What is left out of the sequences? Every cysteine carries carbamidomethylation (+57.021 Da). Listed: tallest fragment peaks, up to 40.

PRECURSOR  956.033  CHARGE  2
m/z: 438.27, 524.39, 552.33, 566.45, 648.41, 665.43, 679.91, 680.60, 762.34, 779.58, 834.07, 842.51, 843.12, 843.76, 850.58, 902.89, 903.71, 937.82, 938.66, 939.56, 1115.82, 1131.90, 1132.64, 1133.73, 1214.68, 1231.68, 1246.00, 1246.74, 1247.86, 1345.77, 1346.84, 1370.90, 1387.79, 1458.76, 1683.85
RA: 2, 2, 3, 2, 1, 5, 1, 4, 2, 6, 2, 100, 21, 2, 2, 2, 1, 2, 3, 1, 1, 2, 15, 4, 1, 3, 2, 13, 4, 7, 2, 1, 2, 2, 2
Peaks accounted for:
ion	m/z
y4	524.39
y6	680.60
y8	850.58
y12	1246.74
y13	1345.77
y14	1458.76
y16²⁺	842.51
b5	566.45
b6	665.43
b12	1231.68
b14	1387.79
b6-NH3	648.41
b12-NH3	1214.68
y11 or b11	1132.64
y12 isotope	1247.86
y13 isotope	1346.84
Peptide: NIPQIVNPNAAVGVEELK(+6)
ID confidence: 99%
Mods: a heavy SILAC label on K18; Elemental formula: C78[13C]6H141N23O27; Monoisotopic mass: 1910.0569 Da; Intensity explained: 73%; Backbone bonds with an ion: 7 of 17; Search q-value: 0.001; From protein: Serine/threonine-protein kinase HAL5 (HAL5, P38970); Protein positions: 427-444; Organism: Saccharomyces cerevisiae; Measured neutral mass: 1910.051 Da

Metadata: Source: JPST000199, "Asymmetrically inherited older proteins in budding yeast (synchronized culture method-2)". In terms of species, the sample is from Saccharomyces cerevisiae. Cleaved with trypsin. The mass spectrometer was LTQ Orbitrap. MS2 resolution: low (0.5 m/z tolerance).